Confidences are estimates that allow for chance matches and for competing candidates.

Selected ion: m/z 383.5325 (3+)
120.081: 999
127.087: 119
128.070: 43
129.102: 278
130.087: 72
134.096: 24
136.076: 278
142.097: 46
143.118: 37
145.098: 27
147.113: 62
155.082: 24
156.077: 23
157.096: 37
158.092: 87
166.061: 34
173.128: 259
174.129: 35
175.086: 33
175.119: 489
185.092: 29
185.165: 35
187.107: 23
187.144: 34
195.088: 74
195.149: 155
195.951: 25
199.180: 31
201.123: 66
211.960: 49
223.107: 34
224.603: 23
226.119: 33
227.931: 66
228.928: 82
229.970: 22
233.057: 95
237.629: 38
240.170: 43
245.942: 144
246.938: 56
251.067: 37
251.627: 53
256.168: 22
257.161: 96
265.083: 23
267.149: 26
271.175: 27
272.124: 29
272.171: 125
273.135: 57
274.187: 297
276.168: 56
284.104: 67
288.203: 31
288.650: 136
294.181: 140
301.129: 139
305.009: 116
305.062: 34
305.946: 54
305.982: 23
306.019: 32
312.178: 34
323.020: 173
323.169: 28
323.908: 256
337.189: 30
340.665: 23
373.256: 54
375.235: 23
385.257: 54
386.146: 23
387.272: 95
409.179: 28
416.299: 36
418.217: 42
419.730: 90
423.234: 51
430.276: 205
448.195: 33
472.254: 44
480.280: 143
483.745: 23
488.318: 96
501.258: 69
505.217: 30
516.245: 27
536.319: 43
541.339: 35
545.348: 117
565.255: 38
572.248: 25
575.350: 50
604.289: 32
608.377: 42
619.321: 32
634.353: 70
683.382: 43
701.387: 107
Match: FYHGVDGVVR
Confidence: firm, 99%
Alternative assignments: none found
PTMs: none; Precursor error: -1.5 ppm; Share of listed intensity explained: 36%; Cleavages seen: 9 of 9; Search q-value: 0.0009; Source protein: ubiquitinyl hydrolase 1 (PTSG_09392, F2UMH7); Organism: Salpingoeca rosetta; Neutral mass: 1147.576 Da
Assigned peaks: {"imm F": 120.081, "y1": 175.119, "y2": 274.187, "imm Y": 136.076, "y4": 430.276, "y7": 701.387, "y2-17": 257.161, "y8^2": 419.730, "y1-17": 158.092, "y9^2": 501.258, "y3": 373.256, "y7-18": 683.382, "b3": 448.195, "b5": 604.289, "b4": 505.217, "int(GVD)": 272.124, "b3^2": 224.603}

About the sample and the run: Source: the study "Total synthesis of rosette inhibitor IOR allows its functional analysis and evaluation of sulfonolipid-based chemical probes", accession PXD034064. Proteolysis was carried out with trypsin.